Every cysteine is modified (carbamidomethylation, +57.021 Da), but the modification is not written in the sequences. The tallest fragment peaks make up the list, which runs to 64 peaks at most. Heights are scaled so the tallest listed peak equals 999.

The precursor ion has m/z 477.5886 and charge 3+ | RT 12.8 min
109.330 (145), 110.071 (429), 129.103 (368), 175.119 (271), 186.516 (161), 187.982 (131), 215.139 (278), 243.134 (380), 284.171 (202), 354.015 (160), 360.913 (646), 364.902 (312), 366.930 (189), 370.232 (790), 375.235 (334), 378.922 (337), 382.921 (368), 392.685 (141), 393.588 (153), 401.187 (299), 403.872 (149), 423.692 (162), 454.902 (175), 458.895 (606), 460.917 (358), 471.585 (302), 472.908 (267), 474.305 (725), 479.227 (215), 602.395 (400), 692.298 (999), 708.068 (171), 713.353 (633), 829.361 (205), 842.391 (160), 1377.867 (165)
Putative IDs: {"YRQEDHKVTVR": "99%"}
Modified residues: none
Formula: C61H99N21O19
Monoisotopic mass: 1429.7426 Da
Error: +0.9 ppm
Matched intensity: 40%
Taxon: Bacillus atrophaeus
Peaks accounted for:
ion	m/z
imm. H	110.071
y1	175.119
y6^2+	370.232
y3	375.235
prec-18^3+	471.585
y4	474.305
b7^2+	479.227
y5	602.395
b5	692.298
b6	829.361

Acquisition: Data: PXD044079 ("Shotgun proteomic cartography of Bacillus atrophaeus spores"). The sample was obtained from Bacillus atrophaeus ATCC 9372. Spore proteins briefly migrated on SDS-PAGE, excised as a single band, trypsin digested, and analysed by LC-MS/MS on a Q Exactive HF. Sample conditions: strain: ATCC 9372; material: spores; extract: SDS-PAGE single band, trypsin digest. The digestion used trypsin. Data were collected on Q Exactive HF.